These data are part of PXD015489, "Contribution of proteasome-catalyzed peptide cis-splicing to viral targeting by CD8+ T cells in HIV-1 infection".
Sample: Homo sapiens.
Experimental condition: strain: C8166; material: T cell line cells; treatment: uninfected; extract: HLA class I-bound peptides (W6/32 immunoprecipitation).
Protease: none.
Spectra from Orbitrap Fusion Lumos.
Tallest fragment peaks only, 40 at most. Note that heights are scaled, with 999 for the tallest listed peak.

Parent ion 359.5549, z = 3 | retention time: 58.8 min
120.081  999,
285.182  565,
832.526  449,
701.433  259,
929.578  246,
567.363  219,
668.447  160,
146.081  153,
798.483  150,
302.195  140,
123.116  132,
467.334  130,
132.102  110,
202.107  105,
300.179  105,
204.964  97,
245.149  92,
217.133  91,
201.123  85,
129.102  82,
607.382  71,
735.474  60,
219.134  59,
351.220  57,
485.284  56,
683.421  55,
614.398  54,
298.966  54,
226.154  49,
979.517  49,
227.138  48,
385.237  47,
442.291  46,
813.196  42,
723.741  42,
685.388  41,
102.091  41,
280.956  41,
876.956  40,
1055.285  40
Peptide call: FPPKKLFSL
Assignment confidence: very strong, 99%
Also possible: none
Modified residues: none; Chemical formula: C55H85N11O11; Mass error: -0.1 ppm; Share of listed intensity explained: 50%; Protein match: Sorting nexin-17 (SNX17, Q15036); Observed mass: 1075.643 Da
Explained peaks:
- 120.081: imm(F)
- 132.102: y1
- 201.123: y2-H2O
- 217.133: a2
- 219.134: y2
- 226.154: internal PK
- 467.334: internal PKKL
- 607.382: y5
- 614.398: internal PKKLF
- 701.433: internal PKKLFS
- 735.474: y6
- 832.526: y7
- 929.578: y8